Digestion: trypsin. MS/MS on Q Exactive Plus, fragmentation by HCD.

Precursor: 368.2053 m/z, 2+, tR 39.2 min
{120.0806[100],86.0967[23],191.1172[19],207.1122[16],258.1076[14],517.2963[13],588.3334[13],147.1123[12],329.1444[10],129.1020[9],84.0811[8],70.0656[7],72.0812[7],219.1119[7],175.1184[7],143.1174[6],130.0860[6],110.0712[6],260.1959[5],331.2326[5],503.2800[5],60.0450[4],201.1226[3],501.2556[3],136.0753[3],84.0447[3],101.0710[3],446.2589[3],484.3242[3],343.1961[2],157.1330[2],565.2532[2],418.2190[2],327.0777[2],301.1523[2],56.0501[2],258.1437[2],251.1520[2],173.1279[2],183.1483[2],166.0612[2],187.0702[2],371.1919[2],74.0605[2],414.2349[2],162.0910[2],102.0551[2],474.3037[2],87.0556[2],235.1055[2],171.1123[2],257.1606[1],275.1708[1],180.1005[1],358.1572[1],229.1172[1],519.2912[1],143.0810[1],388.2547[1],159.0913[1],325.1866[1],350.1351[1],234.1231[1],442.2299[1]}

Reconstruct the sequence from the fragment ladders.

The neutral mass of the precursor (m/z 368.2053, 2+) is 734.396 Da.

The y series is read from the C-terminus and starts from water plus a proton (19.018):
y1 147.1123: +128.0945 = K
y2 260.1959: +113.0836 = L/I
y3 331.2326: +71.0367 = A
y4 446.2589: +115.0263 = D
y5 517.2963: +71.0374 = A
y6 588.3334: +71.0371 = A
Difference between MH+ and the last y ion: 147.07 = F

matched_peptide = FAADAIK; calculated_mass = 734.396 Da. The steps do not tell L from I, so the letters chosen there are not shown by the ladders.

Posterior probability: 0.99
Matched peaks:
| m/z | ion |
|---|---|
| 84.0811 | immonium K-NH3 |
| 86.0967 | immonium L/I |
| 120.0806 | immonium F |
| 129.1020 | y1-H2O+ |
| 130.0860 | y1-NH3+ |
| 143.0810 | internal-AA |
| 147.1123 | y1+ |
| 187.0702 | internal-AD |
| 191.1172 | a2+ |
| 219.1119 | b2+ |
| 258.1076 | internal-AAD |
| 260.1959 | y2+ |
| 329.1444 | internal-AADA |
| 331.2326 | y3+ |
| 371.1919 | internal-ADAI |
| 446.2589 | y4+ |
| 517.2963 | y5+ |
| 588.3334 | y6+ |